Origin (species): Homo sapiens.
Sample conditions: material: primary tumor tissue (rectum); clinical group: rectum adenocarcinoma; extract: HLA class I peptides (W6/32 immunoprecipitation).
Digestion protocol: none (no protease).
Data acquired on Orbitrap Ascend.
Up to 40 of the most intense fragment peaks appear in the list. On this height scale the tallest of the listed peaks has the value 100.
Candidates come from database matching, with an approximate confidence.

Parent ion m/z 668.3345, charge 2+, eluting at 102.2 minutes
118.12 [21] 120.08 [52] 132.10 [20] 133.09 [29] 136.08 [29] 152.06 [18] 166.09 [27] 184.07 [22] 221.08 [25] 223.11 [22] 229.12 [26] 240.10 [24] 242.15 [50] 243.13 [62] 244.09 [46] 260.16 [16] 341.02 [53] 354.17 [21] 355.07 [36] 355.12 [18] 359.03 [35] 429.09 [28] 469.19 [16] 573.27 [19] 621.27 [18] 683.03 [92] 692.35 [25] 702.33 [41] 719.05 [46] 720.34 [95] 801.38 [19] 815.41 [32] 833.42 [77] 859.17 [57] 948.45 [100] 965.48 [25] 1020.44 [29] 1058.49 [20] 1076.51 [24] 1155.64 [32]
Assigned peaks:
ion	m/z
Imm-F	120.08
y1	132.10
y2-H2O	242.15
y2-NH3	243.13
y2	260.16
internal-PMGSTV	573.27
b6	621.27
a7	692.35
b7-H2O	702.33
b7	720.34
b8-H2O	815.41
b8	833.42
b9	948.45
b10-H2O	1058.49
b10	1076.51
Potential peptides:
#1 FPMGSTVLDQQL | 0.99
PTMs: none
Chemical formula: C59H94N14O19S
Monoisotopic mass: 1334.6540 Da
Precursor mass error: +0.3 ppm
Bond coverage: 6 of 11
Measured neutral mass: 1334.654 Da
Order not fixed by the main ion series: F1-T6